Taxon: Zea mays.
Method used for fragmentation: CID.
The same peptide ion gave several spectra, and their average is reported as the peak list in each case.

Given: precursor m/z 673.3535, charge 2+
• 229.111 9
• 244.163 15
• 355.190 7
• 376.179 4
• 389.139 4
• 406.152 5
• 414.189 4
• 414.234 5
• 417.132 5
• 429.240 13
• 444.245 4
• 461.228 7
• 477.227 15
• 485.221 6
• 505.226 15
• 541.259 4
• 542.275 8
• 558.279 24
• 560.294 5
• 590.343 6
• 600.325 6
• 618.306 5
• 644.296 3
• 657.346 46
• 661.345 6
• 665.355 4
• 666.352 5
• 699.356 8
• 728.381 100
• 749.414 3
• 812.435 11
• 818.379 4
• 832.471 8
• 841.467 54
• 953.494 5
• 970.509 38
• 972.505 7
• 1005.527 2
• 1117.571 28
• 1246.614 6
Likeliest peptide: VEFELAVEGQPK
Est. probability: 0.99
PTMs: none
Chemical formula: C61H96N14O20
Monoisotopic mass: 1344.6925 Da
Bond coverage: 9 of 11
Organism: Zea mays
Interpreted peaks:
• 229.111 9 <VE internal>
• 244.163 15 <y2>
• 355.190 7 <y3-NH3>
• 376.179 4 <b3>
• 389.139 4 <?>
• 406.152 5 <EFE internal>
• 414.189 4 <VEGQ internal>
• 414.234 5 <?>
• 417.132 5 <?>
• 429.240 13 <y4>
• 444.245 4 <?>
• 461.228 7 <FELA internal>
• 477.227 15 <a4>
• 485.221 6 <?>
• 505.226 15 <b4>
• 541.259 4 <y5-NH3>
• 542.275 8 <?>
• 558.279 24 <y5>
• 560.294 5 <?>
• 590.343 6 <?>
• 600.325 6 <?>
• 618.306 5 <b5>
• 644.296 3 <?>
• 657.346 46 <y6>
• 661.345 6 <?>
• 665.355 4 <?>
• 666.352 5 <?>
• 699.356 8 <?>
• 728.381 100 <y7>
• 749.414 3 <?>
• 812.435 11 <?>
• 818.379 4 <?>
• 832.471 8 <?>
• 841.467 54 <y8>
• 953.494 5 <y9-NH3>
• 970.509 38 <y9>
• 972.505 7 <?>
• 1005.527 2 <?>
• 1117.571 28 <y10>
• 1246.614 6 <y11>